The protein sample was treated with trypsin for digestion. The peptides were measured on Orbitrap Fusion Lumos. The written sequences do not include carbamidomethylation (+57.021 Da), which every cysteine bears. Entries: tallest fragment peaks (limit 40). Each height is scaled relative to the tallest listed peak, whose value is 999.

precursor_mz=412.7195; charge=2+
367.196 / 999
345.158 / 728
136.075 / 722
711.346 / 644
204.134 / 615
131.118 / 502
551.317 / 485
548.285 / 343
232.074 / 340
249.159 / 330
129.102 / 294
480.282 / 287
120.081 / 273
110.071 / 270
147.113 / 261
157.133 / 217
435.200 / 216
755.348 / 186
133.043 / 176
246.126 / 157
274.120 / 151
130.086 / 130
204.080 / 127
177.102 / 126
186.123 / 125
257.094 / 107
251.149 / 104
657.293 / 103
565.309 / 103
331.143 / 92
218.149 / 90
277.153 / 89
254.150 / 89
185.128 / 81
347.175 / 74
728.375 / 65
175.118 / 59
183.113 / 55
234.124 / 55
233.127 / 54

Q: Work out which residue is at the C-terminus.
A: Lysine (K).

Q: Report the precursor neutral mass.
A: The neutral mass is 823.424 Da, from (m/z − 1.00728) × 2.

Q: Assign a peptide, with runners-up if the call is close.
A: {"LCALYGK": "high, 99%"}

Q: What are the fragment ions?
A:
y1: 147.113
y2: 204.134
y3: 367.196
y4: 480.282
y5: 551.317
y6: 711.346
b2: 274.120
b3: 345.158
y1-H2O: 129.102
y1-NH3: 130.086
y2-H2O: 186.123
a2: 246.126
int AL-CO: 157.133
int AL: 185.128
int CA-CO: 204.080
int CA: 232.074
int LY-CO: 249.159
int LY: 277.153
imm. C(cam): 133.043
imm. Y: 136.075

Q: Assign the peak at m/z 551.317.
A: The annotation at m/z 551.317 is y5, which stands for the last 5 residues (ALYGK), charge 1+.